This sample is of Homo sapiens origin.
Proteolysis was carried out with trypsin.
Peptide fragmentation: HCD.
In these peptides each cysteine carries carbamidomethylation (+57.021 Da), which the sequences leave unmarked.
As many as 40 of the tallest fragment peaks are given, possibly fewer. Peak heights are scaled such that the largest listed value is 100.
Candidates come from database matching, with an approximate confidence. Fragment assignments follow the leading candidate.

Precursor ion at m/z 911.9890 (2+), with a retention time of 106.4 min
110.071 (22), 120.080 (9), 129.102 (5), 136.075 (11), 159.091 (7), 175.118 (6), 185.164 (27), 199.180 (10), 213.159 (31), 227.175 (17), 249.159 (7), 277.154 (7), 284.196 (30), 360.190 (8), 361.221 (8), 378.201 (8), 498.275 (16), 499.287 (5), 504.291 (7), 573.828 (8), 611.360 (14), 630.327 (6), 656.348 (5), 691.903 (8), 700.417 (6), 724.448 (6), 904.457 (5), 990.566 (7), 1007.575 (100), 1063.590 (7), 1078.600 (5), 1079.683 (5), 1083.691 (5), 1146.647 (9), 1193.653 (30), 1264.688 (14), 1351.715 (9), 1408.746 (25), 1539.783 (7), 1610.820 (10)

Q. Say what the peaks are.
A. 175.118 is y1 +R, 361.221 is y3 +SV, 498.275 is y4 +H, 611.360 is y5 +L, 724.448 is y6 +L, 1007.575 is y8 +PW, 504.291 is y8²⁺, 1193.653 is y9 +W, 1264.688 is y10 +A, 1351.715 is y11 +S, 1408.746 is y12 +G, 1539.783 is y13 +M, 1610.820 is y14 +A, 213.159 is b2 +LV, 284.196 is b3 +A, 630.327 is b7, 185.164 is a2, 199.180 is LL-CO internal, 227.175 is LL internal, 110.071 is imm(H), 159.091 is imm(W)

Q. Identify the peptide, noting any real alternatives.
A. LVAMGSAWPWLLHSVR 99%

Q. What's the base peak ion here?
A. The ion at m/z 1007.575 is y8, corresponding to the last 8 residues (PWLLHSVR), charge 1+.

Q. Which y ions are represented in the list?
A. y1, y3, y4, y5, y6, y8, y9, y10, y11, y12, y13 and y14.